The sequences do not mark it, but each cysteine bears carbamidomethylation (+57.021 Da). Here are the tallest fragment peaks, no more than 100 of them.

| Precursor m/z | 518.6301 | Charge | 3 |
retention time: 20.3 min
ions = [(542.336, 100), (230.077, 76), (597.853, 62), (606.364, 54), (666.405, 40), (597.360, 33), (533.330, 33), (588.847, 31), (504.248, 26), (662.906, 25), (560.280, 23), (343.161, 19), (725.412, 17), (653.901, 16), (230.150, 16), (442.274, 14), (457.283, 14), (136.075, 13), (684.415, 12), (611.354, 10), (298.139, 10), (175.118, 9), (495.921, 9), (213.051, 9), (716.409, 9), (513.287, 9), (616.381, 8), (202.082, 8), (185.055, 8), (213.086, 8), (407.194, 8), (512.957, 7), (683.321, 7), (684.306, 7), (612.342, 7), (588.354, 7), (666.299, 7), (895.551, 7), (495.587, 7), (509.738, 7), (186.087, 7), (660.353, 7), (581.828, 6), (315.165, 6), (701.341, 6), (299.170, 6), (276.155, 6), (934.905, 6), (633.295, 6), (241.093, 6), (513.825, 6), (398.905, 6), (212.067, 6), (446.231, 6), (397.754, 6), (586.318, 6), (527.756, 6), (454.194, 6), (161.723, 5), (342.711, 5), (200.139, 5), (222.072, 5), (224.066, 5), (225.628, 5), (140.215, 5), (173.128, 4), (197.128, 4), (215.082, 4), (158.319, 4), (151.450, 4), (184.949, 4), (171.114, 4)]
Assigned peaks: no ion series assigned
Best candidate: not identified
Observed mass: 1552.868 Da

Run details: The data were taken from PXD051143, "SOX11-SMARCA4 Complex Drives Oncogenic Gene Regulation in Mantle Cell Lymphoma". The origin of the sample is Homo sapiens. Recorded for this sample: strain: JVM2; material: nuclear protein extract; genotype: BioID2 only (control); treatment: doxycycline 0.1 ug/mL and biotin 50 uM; time: 24 h; extract: streptavidin pull-down of biotinylated proteins. Digestion was done with trypsin. Acquisition: HCD on Orbitrap Fusion Lumos.